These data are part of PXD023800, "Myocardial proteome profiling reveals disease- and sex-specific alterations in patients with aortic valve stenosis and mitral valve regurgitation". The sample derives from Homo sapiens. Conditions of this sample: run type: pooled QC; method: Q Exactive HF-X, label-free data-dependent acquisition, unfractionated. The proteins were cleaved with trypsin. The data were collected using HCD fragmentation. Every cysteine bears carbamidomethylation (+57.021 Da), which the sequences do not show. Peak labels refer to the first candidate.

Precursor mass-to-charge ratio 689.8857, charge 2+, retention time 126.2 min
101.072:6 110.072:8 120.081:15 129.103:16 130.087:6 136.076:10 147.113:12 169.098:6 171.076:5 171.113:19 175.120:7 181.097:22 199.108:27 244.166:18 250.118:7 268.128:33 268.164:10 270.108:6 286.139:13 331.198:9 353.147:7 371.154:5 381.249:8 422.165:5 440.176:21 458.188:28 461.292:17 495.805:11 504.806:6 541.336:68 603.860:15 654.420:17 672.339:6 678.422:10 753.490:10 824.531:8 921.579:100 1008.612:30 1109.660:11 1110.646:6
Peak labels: y1-H2O+ 129.103, y1-NH3+ 130.087, y1+ 147.113, internal PA 169.098, internal AV 171.113, internal PT-H2O 181.097, internal PT 199.108, y2+ 244.166, internal PTS-H2O 268.128, internal PAV 268.164, b3+ 270.108, internal PTS 286.139, y3+ 331.198, b4-H2O+ 353.147, b4+ 371.154, internal PAVI 381.249, b5-H2O+ 440.176, b5+ 458.188, y9++ 461.292, y10-H2O++ 495.805, y10++ 504.806, y5+ 541.336, y12++ 603.860, y6+ 654.420, y7+ 753.490, y8+ 824.531, y9+ 921.579, y10+ 1008.612, y11+ 1109.660
ID: GDPTSPAVIPLSPK
P(correct): 0.99
Alternatives: n/a
Modified residues: none
Explained intensity: 87%
Bond coverage: 11 of 13
Source protein: Nascent polypeptide-associated complex subunit alpha, muscle-specific form (NACA, E9PAV3)
Organism: Homo sapiens
Stretches of unproven order: G1-D2, P10-L11